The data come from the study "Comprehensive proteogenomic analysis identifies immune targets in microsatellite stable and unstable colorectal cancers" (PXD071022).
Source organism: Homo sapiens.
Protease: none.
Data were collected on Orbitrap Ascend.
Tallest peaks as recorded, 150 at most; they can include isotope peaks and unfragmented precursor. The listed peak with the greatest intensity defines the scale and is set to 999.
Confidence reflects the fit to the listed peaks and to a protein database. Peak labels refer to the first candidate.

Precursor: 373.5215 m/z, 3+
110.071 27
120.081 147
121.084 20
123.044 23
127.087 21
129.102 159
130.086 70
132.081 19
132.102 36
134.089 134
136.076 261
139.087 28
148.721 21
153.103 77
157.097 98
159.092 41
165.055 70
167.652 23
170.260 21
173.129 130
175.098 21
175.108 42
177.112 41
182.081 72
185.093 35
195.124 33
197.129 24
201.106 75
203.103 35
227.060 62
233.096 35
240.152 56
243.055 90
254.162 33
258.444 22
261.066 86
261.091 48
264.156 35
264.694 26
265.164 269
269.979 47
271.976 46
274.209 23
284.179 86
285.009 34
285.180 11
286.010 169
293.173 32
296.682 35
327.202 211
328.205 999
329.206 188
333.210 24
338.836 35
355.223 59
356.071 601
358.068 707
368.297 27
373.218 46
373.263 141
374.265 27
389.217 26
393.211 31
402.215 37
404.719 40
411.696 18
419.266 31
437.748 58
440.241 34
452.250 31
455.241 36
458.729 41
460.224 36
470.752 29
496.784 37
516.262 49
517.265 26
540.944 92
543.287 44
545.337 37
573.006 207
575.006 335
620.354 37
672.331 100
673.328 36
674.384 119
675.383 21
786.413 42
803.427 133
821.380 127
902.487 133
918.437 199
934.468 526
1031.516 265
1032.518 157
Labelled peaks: y1 132.102, a2 157.097, b2 185.093, y3 2+ 195.124, y6-H2O 2+ 393.211, y6 2+ 402.215, y7-H2O 2+ 458.729, y8 2+ 516.262, y4 545.337, y5 674.384, y5 13C 675.383, y6 803.427, y7 934.468, y8 1031.516, y8 13C 1032.518
Sequence: SPMEEREKL
ID confidence: 99%
Modifications: none
Theoretical neutral mass: 1117.5438 Da
Matched intensity: 17%
Bond coverage: 7 of 8
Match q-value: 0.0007
Protein: Intraflagellar transport protein 74 homolog (IFT74, Q96LB3)
Protein's organism: Homo sapiens
Neutral mass: 1117.543 Da
Order not shown by the fragments: E7-K8